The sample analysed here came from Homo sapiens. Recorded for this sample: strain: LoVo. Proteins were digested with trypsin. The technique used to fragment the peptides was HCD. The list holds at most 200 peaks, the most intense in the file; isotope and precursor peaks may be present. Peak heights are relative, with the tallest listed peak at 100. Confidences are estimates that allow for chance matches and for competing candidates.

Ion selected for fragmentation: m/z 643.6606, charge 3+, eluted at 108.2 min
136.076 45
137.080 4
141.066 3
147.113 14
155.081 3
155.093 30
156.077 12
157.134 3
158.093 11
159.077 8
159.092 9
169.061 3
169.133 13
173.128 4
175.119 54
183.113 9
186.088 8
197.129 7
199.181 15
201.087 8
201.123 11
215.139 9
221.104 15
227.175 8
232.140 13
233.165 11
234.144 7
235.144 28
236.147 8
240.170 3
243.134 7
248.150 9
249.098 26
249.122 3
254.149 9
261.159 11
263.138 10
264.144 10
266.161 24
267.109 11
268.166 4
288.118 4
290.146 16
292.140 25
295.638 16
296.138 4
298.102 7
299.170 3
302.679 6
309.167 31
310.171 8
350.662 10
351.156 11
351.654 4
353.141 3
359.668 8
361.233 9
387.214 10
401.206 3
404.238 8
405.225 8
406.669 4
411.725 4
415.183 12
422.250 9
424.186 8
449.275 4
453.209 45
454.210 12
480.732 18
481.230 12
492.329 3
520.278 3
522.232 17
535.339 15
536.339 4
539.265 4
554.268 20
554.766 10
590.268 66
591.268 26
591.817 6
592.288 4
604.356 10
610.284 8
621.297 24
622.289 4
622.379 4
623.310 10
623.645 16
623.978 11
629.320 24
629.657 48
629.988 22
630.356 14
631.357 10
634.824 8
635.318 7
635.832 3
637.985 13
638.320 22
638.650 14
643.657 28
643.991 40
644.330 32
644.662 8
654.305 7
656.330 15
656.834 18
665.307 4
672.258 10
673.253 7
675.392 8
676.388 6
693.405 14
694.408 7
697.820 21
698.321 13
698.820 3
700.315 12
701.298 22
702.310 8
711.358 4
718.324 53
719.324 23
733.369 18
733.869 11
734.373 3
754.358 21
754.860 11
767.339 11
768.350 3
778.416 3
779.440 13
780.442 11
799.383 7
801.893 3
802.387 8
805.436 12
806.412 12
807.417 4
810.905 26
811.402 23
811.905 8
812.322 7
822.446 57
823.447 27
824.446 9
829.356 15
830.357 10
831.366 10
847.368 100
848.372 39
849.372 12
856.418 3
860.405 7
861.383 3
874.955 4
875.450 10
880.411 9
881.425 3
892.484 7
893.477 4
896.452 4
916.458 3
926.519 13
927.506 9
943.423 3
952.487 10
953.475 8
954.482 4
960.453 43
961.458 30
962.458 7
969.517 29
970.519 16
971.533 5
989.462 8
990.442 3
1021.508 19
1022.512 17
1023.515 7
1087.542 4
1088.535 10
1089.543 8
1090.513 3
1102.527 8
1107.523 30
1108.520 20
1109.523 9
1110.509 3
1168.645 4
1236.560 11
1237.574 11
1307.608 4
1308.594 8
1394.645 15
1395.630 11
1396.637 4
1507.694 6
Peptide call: [+43.0058]-HKLLSAEFLEQHYDR
Posterior probability: 98%
Mods: carbamylation on the N-terminus
Calculated monoisotopic mass: 1927.9541 Da
Precursor mass error: +3.1 ppm
Bond coverage: 14 of 14
Protein's organism: Homo sapiens
Observed mass: 1927.960 Da
Ion assignments:
Imm-Y	136.076
Imm-Y isotope	137.080
internal-SA-H2O	141.066
y1-NH3	158.093
internal-SA	159.077
internal-LS-CO	173.128
y1	175.119
internal-LS-H2O	183.113
internal-LL-CO	199.181
internal-AE	201.087
internal-LS	201.123
internal-LE-CO	215.139
internal-LL	227.175
internal-FL-CO	233.165
internal-LE	243.134
internal-FL	261.159
internal-SAE	288.118
y2	290.146
b2-NH3	292.140
y4++	295.638
y4++ isotope	296.138
b5-H2O++	302.679
b2	309.167
b2 isotope	310.171
y5-H2O++	350.662
y5-NH3++	351.156
y5-NH3++ isotope	351.654
y5++	359.668
internal-LSAE	401.206
b3-H2O	404.238
b3-NH3	405.225
b7++	411.725
y6-H2O++	415.183
b3	422.250
y6++	424.186
y3	453.209
y3 isotope	454.210
y7++	480.732
y7++ isotope	481.230
b4	535.339
b4 isotope	536.339
y8++	554.268
y8++ isotope	554.766
y4	590.268
y4 isotope	591.268
b5-H2O	604.356
p-NH3+++	637.985
p-NH3+++ isotope	638.320
p-NH3+++ 2nd isotope	638.650
p+++	643.657
p+++ isotope	643.991
p+++ 2nd isotope	644.330
p+++ 3rd isotope	644.662
y10++	654.305
b6-H2O	675.392
b6	693.405
b6 isotope	694.408
y11++	697.820
y11++ isotope	698.321
y11++ 2nd isotope	698.820
y5-H2O	700.315
y5-NH3	701.298
y5	718.324
y5 isotope	719.324
y12++	754.358
y12++ isotope	754.860
y13-H2O++	801.893
y13-NH3++	802.387
y13++	810.905
y13++ isotope	811.402
y13++ 2nd isotope	811.905
b7	822.446
b7 isotope	823.447
b7 2nd isotope	824.446
y6-H2O	829.356
y6-H2O isotope	830.357
y6-H2O 2nd isotope	831.366
y6	847.368
y6 isotope	848.372
y6 2nd isotope	849.372
y14++	874.955
y7-NH3	943.423
b8-NH3	952.487
y7	960.453
y7 isotope	961.458
y7 2nd isotope	962.458
b8	969.517
b8 isotope	970.519
y8	1107.523
y8 isotope	1108.520
y8 2nd isotope	1109.523
y9	1236.560
y10	1307.608
y11	1394.645